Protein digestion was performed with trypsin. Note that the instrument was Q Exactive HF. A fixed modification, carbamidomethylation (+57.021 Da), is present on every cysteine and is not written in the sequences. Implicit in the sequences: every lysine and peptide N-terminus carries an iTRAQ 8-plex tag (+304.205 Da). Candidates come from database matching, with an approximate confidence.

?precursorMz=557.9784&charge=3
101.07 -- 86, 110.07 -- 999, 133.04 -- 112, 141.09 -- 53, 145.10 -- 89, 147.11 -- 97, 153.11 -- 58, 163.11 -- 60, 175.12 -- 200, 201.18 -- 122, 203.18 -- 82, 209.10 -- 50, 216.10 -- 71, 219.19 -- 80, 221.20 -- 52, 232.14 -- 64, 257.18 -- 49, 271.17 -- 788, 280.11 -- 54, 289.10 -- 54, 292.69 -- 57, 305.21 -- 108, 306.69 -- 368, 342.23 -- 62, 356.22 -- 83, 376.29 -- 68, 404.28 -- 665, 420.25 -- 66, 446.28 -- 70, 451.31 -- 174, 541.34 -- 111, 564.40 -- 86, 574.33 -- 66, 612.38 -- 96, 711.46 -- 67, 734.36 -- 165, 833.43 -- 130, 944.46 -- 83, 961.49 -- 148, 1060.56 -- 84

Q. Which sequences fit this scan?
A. VHAVQVCQSALR - very strong

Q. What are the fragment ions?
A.
101.07: imm Q
110.07: imm H
133.04: imm C(cam)
175.12: y1
209.10: internal-HA
216.10: internal-QS
271.17: b2++
289.10: internal-CQ
306.69: b3++
356.22: b4++
376.29: a1
404.28: b1
420.25: b5++
446.28: y4
541.34: b2
574.33: y5
612.38: b3
711.46: b4
734.36: y6
833.43: y7
944.46: y8-NH3
961.49: y8
1060.56: y9

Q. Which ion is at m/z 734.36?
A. m/z 734.36: y6, the last 6 residues (CQSALR), charge 1+.

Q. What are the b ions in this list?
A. b1, b2, b3, b4 and b5.

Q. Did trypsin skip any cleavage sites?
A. Missed cleavages: none.